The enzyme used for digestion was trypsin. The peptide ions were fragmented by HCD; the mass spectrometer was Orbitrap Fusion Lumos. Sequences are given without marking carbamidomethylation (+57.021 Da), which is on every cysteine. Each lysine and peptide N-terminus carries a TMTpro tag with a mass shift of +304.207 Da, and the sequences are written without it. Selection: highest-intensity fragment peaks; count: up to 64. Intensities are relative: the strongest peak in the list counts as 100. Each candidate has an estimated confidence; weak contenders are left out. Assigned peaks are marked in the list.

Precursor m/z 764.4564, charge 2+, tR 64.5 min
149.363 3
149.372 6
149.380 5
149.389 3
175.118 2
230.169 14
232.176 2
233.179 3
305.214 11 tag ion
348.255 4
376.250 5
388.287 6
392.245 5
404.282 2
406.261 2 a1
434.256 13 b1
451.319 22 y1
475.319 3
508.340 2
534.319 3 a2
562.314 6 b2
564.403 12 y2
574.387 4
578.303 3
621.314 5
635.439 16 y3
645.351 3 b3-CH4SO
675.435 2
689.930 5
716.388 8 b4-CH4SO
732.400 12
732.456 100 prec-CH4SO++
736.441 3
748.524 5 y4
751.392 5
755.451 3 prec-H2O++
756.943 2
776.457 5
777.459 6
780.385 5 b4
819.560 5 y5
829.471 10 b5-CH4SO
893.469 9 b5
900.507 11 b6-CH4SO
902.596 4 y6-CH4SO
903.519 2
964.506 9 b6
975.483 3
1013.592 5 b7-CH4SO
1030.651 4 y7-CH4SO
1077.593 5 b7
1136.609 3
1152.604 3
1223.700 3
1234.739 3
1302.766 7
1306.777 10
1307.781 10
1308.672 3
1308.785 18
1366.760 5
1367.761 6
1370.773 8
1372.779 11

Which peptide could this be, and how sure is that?
EQM(ox)AIALK
Reliability: secure

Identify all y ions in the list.
y1, y2, y3, y4 and y5.

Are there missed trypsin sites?
None present.

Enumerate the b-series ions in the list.
b1, b2, b4, b5, b6 and b7.

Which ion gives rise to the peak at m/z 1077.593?
Peak at m/z 1077.593, assigned b7: the first 7 residues (EQMAIAL), charge 1+.